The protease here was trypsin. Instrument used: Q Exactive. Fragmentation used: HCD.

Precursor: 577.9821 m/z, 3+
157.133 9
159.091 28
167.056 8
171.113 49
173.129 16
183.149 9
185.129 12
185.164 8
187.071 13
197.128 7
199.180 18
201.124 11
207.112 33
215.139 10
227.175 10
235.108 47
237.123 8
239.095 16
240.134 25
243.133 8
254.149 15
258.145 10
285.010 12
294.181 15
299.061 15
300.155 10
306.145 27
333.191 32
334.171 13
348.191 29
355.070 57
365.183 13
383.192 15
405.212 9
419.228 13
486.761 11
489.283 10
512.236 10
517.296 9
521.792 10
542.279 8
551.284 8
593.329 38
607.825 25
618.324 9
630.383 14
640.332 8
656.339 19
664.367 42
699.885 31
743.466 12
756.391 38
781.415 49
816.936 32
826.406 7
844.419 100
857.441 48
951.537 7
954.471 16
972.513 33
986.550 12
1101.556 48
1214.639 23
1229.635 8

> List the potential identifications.
1. VAYALIEKPEEGVWK - 0.99

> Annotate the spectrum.
157.13 internal AL-CO, 159.09 W immonium, 171.11 b2+, 185.13 internal AL, 199.18 internal LI-CO, 207.11 internal AY-CO, 215.14 internal IE-CO, 227.18 internal LI, 235.11 internal AY, 240.13 internal EK-H2O, 243.13 internal IE, 258.15 internal EK, 306.15 internal AYA, 333.19 y2+, 348.19 internal YAL, 365.18 y6-H2O++, 405.21 b4+, 419.23 internal AYAL, 486.76 y8++, 489.28 y4+, 512.24 internal PEEGV, 542.28 y9-H2O++, 551.28 y9++, 607.83 y10++, 618.32 y5+, 664.37 y11++, 699.89 y12++, 781.42 y13++, 816.94 y14++, 826.41 y7-H2O+, 844.42 y7+, 972.51 y8+, 1101.56 y9+, 1214.64 y10+
Probable co-eluting peptide: EGITYGEIFK, 2+, precursor 578.80. Ions: 187.07 b2+, 294.18 y2+, 300.16 b3+, 593.33 y5+, 756.39 y6+, 857.44 y7+